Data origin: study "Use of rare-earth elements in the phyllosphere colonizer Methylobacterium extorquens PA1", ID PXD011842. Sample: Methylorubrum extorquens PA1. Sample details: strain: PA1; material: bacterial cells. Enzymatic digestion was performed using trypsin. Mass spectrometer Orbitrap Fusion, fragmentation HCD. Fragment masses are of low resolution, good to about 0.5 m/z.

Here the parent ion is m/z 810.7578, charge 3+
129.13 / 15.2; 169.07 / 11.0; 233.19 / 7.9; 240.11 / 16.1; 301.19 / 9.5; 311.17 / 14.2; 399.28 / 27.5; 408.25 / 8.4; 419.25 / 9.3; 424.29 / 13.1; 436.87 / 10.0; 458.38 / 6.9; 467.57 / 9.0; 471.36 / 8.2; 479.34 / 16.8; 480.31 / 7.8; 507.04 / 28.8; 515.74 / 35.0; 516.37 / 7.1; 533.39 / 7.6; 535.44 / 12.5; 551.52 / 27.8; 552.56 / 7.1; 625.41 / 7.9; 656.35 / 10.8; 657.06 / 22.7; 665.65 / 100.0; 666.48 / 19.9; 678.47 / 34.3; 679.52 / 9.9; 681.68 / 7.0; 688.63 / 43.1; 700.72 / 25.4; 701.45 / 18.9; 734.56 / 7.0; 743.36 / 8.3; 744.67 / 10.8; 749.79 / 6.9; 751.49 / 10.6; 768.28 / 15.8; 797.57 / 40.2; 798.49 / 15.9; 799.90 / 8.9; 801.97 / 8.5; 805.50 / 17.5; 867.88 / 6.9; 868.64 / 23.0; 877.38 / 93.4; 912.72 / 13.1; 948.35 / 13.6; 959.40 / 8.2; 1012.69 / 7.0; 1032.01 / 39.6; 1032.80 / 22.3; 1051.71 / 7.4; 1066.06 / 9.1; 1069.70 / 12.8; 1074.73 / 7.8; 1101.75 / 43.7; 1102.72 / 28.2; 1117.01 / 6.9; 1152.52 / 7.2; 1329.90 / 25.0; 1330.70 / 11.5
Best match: KAPAPAAAPPSAAPYGTNPGEGRPGK
Confidence in the match: very high
Elemental formula: C107H168N32O33; Theoretical neutral mass: 2429.2452 Da; Precursor error: +2.6 ppm; Bond coverage: 15 of 25; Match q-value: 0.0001; Measured neutral mass: 2429.252 Da; Residues whose order the peaks leave open: P3-A4, S11-A12, P14-Y15, G16-N18, P19-E21, G22-R23, G25-K26
Explained peaks:
m/z 129.13: y1-H2O
m/z 233.19: b5++
m/z 301.19: y3
m/z 399.28: y8++
m/z 436.87: b10++
m/z 507.04: y10++ or b12-H2O++
m/z 515.74: b12++
m/z 535.44: y11++
m/z 551.52: b13++
m/z 625.41: y6-H2O
m/z 656.35: y21+++ or y13-H2O++
m/z 665.65: y13++
m/z 678.47: b8
m/z 679.52: b8 13C
m/z 681.68: b15++
m/z 688.63: y22+++
m/z 743.36: b24+++
m/z 744.67: y24+++
m/z 751.49: b17-H2O++
m/z 768.28: y25+++
m/z 797.57: y8
m/z 798.49: y8 13C
m/z 877.38: y18++
m/z 912.72: y19++
m/z 948.35: y20++
m/z 959.40: b21++
m/z 1032.01: y22++
m/z 1051.71: y11-H2O
m/z 1069.70: y11
m/z 1101.75: b13
m/z 1102.72: b13 13C
m/z 1329.90: y13